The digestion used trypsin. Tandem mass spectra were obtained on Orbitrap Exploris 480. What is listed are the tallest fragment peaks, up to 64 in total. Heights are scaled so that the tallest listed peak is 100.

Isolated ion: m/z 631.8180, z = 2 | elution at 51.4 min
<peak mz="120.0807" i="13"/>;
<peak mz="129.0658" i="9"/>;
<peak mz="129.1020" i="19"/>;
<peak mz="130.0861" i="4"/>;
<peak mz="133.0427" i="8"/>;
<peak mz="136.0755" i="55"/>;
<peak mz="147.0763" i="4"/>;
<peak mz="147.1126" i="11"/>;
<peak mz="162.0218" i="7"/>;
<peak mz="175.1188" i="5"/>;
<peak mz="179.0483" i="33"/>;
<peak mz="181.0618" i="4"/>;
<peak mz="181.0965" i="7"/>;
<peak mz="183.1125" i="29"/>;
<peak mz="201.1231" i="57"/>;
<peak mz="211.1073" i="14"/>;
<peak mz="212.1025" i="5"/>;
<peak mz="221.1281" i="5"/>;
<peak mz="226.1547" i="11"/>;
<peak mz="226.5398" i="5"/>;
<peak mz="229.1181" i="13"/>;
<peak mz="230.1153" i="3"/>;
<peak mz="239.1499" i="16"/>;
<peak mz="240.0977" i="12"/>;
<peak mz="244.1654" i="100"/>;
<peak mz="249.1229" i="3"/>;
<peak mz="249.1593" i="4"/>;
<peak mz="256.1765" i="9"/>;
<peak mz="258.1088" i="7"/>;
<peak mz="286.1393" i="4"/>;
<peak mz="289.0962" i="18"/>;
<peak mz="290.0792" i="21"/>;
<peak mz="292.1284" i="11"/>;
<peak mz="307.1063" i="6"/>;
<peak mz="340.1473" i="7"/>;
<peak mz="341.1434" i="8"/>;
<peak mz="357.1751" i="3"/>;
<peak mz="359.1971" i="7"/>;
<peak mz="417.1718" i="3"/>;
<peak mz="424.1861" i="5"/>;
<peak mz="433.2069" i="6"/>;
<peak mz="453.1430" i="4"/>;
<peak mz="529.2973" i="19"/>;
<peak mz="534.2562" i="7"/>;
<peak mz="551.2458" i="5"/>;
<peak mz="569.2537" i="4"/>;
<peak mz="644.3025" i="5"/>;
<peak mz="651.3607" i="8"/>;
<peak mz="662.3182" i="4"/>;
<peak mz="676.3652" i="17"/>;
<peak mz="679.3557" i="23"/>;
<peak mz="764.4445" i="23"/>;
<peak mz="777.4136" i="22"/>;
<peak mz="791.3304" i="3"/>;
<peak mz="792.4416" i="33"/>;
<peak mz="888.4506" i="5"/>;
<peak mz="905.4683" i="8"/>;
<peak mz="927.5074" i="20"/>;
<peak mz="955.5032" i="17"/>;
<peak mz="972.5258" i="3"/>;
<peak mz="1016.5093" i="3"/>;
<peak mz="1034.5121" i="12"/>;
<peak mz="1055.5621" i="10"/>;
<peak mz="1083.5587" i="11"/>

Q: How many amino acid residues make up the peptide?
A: A total of 11 residues.

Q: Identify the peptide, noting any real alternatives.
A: EVEQTFGLDPK, confident

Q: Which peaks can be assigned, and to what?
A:
120.0807	imm F
129.1020	y1-18
130.0861	y1-17
147.1126	y1
201.1231	a2
211.1073	b2-18
226.1547	y2-18
229.1181	b2
244.1654	y2
286.1393	int GLD
340.1473	b3-18
357.1751	int VEQ
433.2069	int FGLD
529.2973	y5
569.2537	b5-18
676.3652	y6
777.4136	y7
888.4506	y8-17
905.4683	y8
1016.5093	y9-18
1034.5121	y9

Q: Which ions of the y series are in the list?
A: y1, y2, y5, y6, y7, y8 and y9.